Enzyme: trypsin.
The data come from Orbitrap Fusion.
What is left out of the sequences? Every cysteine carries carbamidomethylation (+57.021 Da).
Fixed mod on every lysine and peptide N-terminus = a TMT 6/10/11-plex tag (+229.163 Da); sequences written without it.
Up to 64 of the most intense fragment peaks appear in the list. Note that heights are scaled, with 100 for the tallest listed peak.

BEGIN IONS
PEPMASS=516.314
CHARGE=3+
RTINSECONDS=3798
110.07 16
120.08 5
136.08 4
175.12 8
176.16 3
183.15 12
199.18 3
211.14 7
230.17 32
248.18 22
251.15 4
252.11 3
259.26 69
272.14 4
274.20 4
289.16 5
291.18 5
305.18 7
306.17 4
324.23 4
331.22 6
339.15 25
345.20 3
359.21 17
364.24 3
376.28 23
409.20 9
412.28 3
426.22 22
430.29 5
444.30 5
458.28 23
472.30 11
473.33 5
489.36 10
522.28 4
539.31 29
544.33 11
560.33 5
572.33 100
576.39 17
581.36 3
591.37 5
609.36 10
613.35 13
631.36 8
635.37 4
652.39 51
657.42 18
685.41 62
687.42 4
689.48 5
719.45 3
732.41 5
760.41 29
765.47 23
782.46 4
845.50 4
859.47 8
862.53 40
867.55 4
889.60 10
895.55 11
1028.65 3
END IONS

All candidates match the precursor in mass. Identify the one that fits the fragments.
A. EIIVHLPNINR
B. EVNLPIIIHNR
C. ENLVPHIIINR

Answer B: EVNLPIIIHNR. The matched b and y ions number 5 for A, 13 for B and 7 for C.

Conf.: near certain, 99%
Ion assignments:
110.07,Imm-H
175.12,y1
183.15,internal LP-CO
211.14,internal LP
230.17,tag ion
251.15,internal IH
252.11,internal HN
272.14,y2-NH3
289.16,y2
324.23,internal LPI
331.22,a1
359.21,b1
364.24,internal IIH
409.20,y3-NH3
426.22,y3
430.29,a2
458.28,b2
522.28,y4-NH3
539.31,y4
544.33,a3
572.33,b3
635.37,y5-NH3
652.39,y5
657.42,a4
685.41,b4
765.47,y6
782.46,b5
845.50,y7-NH3
862.53,y7
867.55,a6
895.55,b6